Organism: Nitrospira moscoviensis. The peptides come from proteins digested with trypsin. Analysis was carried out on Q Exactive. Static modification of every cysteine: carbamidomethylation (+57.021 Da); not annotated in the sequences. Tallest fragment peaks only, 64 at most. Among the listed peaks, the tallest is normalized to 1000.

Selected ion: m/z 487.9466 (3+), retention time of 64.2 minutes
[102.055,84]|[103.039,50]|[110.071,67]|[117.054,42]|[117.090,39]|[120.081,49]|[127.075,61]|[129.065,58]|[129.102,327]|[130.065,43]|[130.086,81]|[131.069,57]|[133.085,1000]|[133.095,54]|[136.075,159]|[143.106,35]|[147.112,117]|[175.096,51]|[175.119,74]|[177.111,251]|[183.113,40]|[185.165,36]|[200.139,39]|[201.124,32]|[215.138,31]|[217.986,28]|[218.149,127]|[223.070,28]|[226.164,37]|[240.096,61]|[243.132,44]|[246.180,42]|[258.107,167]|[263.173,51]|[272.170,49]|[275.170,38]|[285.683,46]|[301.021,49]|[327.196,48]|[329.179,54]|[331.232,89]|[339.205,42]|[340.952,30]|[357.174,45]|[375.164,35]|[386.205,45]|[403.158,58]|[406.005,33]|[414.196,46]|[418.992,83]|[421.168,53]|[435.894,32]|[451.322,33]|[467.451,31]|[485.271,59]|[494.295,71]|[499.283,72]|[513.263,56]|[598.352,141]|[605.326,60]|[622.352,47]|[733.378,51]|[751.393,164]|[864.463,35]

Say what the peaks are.
| m/z | ion |
|---|---|
| 102.06 | immonium E |
| 129.10 | y1-H2O |
| 130.09 | y1-NH3 |
| 136.08 | immonium Y |
| 147.11 | y1 |
| 177.11 | b4-NH3++ |
| 200.14 | y2-H2O |
| 201.12 | y2-NH3 |
| 218.15 | y2 |
| 240.10 | int(AGE-H2O) |
| 258.11 | int(AGE) |
| 331.23 | y3 |
| 357.17 | int(AGEV) |
| 403.16 | int(EQY-H2O) |
| 421.17 | int(EQY) |
| 494.30 | y4 |
| 499.28 | b5 |
| 598.35 | b6 |
| 605.33 | y5-NH3 |
| 622.35 | y5 |
| 733.38 | y6-H2O |
| 751.39 | y6 |

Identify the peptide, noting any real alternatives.
LKAGEVIEQYLAK
Confidence: 0.99
Alternative assignments: none close